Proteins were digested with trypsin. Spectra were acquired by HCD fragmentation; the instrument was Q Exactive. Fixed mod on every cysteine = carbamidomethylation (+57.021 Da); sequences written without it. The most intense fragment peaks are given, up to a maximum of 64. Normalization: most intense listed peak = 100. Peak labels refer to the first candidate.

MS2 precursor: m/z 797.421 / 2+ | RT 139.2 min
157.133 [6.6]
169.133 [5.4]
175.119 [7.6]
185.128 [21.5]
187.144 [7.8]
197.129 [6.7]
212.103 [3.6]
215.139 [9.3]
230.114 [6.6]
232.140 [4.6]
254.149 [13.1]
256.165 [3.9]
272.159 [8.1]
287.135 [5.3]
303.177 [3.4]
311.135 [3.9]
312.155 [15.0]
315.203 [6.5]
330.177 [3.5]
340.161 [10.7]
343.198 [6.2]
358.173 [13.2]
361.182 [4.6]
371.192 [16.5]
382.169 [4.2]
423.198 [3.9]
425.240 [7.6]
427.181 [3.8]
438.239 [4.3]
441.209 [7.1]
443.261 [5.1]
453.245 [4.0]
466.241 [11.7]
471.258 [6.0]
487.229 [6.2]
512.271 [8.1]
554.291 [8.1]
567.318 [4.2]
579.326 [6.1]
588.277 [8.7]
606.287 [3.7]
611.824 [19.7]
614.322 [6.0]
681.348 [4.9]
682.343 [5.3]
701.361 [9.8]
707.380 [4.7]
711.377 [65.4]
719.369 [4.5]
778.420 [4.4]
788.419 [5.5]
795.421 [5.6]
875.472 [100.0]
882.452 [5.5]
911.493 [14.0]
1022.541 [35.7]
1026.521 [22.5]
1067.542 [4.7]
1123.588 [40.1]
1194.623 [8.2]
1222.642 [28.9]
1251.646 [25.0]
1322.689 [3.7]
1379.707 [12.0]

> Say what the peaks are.
175.119: y1, 187.144: a2, 197.129: b2-H2O, 212.103: int. TGA-H2O, 215.139: b2, 230.114: int. TGA, 254.149: b3-H2O, 272.159: b3, 287.135: int. TGAG, 303.177: y2, 315.203: a4, 343.198: b4, 438.239: y7^2, 443.261: a6, 453.245: b6-H2O, 466.241: y3, 471.258: b6, 554.291: b7-H2O, 579.326: y4, 681.348: y13-H2O^2, 701.361: b8-H2O, 707.380: y5, 719.369: b8, 778.420: y6, 788.419: prec-H2O^2, 875.472: y7, 1022.541: y8, 1123.588: y9, 1194.623: y10, 1251.646: y11, 1322.689: y12, 1379.707: y13

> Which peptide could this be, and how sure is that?
ITGAGATFPAQIYQR, confident

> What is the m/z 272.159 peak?
m/z 272.159 is b3: the first 3 residues (ITG), charge 1+.